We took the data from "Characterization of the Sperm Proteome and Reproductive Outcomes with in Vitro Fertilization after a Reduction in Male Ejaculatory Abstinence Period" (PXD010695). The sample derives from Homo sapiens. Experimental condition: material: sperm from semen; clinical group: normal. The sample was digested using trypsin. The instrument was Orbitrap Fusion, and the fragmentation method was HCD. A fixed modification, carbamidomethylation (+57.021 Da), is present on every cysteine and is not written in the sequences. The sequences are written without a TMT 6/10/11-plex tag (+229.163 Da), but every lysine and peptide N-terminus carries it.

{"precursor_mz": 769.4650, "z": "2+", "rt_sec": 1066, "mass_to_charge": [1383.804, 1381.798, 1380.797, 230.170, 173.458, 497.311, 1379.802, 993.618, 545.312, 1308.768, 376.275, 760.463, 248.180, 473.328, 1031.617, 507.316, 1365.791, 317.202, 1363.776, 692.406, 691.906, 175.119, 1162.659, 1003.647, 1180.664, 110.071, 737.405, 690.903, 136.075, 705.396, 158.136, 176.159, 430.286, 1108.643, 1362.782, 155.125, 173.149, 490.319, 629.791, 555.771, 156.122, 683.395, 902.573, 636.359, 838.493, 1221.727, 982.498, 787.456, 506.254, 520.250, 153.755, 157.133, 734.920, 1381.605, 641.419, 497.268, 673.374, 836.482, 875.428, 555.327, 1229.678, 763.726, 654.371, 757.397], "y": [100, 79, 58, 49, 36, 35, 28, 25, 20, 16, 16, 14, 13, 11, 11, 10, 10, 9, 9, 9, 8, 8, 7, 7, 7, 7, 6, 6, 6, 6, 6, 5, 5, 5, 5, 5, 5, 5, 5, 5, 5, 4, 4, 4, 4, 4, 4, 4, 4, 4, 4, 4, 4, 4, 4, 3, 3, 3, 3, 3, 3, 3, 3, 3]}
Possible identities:
* SLDKEMK: high
Modifications: only the fixed ones
Theoretical neutral mass: 1536.9154 Da
Mass error: +0.0 ppm
Share of listed intensity explained: 29%
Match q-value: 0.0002
Source protein: Dynein axonemal heavy chain 17 (DNAH17, Q9UFH2)
Protein's organism: Homo sapiens
Residues the ladder does not order: none
Assignments: 376.28 y1, 507.32 y2, 636.36 y3, 993.62 y4, 497.31 y4++, 1108.64 y5, 1221.73 y6, 317.20 b1, 430.29 b2, 545.31 b3, 902.57 b4, 1031.62 b5, 1162.66 b6, 760.46 parent-H2O++, 230.17 intact tag